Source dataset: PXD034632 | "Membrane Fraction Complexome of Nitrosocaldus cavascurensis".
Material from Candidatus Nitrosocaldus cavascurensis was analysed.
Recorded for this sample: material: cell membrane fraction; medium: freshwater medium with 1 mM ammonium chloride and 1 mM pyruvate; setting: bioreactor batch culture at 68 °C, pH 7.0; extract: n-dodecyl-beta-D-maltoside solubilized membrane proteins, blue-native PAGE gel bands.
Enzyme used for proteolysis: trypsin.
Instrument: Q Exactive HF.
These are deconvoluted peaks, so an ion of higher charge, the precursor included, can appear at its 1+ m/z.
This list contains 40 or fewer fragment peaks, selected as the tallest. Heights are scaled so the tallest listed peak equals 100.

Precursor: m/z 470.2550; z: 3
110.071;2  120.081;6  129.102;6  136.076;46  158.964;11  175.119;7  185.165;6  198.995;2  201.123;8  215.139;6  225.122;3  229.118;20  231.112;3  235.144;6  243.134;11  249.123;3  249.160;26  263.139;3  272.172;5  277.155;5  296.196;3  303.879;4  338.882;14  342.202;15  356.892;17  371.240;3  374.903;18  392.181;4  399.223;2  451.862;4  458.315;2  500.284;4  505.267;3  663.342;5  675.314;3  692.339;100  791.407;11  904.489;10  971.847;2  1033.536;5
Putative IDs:
1) LYVELVP(+15.99)EM(+15.99)KR (likely, 70%)
Fragment annotation: 692.339 (y5) | 136.076 (imm. Y) | 249.160 (a2) | 229.118 (internal VE) | 342.202 (internal VEL) | 791.407 (y6) | 243.134 (internal EL) | 904.489 (y7) | 201.123 (internal VE-CO) | 175.119 (y1) | 215.139 (internal EL-CO) | 235.144 (internal YV-CO) | 277.155 (b2) | 1033.536 (y8) | 392.181 (internal YVE) | 675.314 (y5-NH3) | 263.139 (internal YV) | 505.267 (b4) | 225.122 (internal EL-H2O)